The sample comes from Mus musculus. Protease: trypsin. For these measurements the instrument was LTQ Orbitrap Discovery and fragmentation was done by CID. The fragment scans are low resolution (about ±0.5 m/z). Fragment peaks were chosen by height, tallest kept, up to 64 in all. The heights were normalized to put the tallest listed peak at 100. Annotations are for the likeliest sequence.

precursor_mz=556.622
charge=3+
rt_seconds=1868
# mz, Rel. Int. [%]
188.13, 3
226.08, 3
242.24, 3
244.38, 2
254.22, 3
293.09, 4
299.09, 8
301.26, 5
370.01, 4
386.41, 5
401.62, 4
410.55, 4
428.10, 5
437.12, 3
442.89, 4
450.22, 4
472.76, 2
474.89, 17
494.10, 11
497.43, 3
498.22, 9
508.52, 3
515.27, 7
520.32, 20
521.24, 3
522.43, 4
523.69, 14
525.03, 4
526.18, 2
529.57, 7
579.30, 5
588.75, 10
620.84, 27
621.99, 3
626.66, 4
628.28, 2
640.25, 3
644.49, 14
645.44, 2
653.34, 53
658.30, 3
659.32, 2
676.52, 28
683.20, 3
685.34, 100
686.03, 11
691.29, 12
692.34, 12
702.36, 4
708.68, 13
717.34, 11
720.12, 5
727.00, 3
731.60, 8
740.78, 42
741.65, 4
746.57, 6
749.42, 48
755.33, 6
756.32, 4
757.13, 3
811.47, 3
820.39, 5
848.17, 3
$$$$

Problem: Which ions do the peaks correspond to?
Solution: 450.22 [y3] | 579.30 [y4] | 692.34 [y5] | 820.39 [y6] | 474.89 [y7^2] | 620.84 [y9^2] | 685.34 [y10^2] | 749.42 [y11^2] | 299.09 [b2] | 428.10 [b3] | 720.12 [b5] | 676.52 [y10-H2O^2] | 740.78 [y11-H2O^2 or y11-NH3^2]

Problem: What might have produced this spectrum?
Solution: [Carbamidomethyl]-IQEYEKQLEKM[Oxidation]R - 90%

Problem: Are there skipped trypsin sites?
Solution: The enzyme failed to cut after K6 and K10, giving a count of 2.

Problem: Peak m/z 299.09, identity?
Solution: The m/z 299.09 peak is b2, meaning the first 2 residues (IQ), charge 1+.

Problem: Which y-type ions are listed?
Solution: y3, y4, y5, y6, y7, y9, y10 and y11.